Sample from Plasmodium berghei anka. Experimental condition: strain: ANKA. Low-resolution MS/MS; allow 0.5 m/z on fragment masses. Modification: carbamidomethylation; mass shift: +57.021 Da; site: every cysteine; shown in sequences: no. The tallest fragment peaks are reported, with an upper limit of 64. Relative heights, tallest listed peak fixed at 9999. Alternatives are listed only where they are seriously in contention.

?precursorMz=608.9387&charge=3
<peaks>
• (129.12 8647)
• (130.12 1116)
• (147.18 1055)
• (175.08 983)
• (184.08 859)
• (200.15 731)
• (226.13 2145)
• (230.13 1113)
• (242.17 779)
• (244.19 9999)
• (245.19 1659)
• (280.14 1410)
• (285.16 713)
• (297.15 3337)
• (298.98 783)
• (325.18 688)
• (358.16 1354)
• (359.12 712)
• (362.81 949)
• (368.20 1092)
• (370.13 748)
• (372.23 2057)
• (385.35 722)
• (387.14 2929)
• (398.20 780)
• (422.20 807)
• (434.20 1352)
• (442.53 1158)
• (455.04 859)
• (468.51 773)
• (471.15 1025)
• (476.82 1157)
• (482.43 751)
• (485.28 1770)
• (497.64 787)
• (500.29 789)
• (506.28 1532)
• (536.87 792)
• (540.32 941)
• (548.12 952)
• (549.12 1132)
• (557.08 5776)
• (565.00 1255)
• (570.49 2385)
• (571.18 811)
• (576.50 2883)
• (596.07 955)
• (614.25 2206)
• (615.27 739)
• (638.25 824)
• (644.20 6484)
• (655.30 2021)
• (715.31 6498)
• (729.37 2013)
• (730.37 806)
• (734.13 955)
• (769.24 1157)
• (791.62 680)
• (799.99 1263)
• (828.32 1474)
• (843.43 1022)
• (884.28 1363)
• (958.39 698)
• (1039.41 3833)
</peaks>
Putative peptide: KNDIS(+79.97)DNDNDELKPK 99%
Chemical formula: C71H118N21O33P; Mass error: +0.2 ppm; Share of listed intensity explained: 48%; Backbone bonds with an ion: 12 of 14; Measured neutral mass: 1823.794 Da; Order not fixed by the main ion series: K1-D3
Marked peaks: 129.12 is y1-18; 147.18 is y1; 226.13 is b2-17 or y2-18; 244.19 is y2; 358.16 is b3; 372.23 is y3; 385.35 is b7-98(2+); 422.20 is y7(2+); 434.20 is b7(2+); 471.15 is b4; 485.28 is y4; 536.87 is y9(2+); 540.32 is b5-98 or b9-17(2+); 549.12 is b9(2+); 557.08 is b10-98(2+); 576.50 is precursor-98(3+); 614.25 is y5; 615.27 is y5 13C; 638.25 is b5; 655.30 is b6-98; 729.37 is y6; 730.37 is y6 13C; 799.99 is y14-98(2+); 843.43 is y7; 958.39 is y8